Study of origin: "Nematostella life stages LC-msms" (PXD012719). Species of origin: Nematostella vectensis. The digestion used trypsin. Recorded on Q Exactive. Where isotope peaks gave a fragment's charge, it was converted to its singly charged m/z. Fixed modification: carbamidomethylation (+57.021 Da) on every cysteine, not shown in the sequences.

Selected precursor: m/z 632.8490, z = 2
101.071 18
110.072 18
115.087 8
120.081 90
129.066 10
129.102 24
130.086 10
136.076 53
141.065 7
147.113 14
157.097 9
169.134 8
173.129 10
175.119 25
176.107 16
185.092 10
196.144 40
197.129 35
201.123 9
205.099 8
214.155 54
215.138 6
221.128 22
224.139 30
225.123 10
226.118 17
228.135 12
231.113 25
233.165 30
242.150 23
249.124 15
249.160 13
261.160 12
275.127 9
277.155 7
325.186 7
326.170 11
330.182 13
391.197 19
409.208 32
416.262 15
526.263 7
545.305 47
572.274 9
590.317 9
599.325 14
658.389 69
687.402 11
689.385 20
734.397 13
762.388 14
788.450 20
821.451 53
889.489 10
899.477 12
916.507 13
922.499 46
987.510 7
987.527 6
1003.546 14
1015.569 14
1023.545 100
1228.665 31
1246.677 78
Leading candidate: QLTTYIEQLR (secure)
Monoisotopic mass: 1263.6823 Da; Protein: RNA helicase (NEMVEDRAFT_v1g95706, A7RWA7); Location: 265-274; Protein's organism: Nematostella vectensis; Precursor neutral mass: 1263.683 Da
Identified fragments:
175.119 → y1
416.262 → y3
545.305 → y4
658.389 → y5
821.451 → y6
922.499 → y7
1023.545 → y8
242.150 → b2
224.139 → b2-H2O
225.123 → b2-NH3
325.186 → b3-H2O
326.170 → b3-NH3
101.071 → a1
214.155 → a2
136.076 → imm(Y)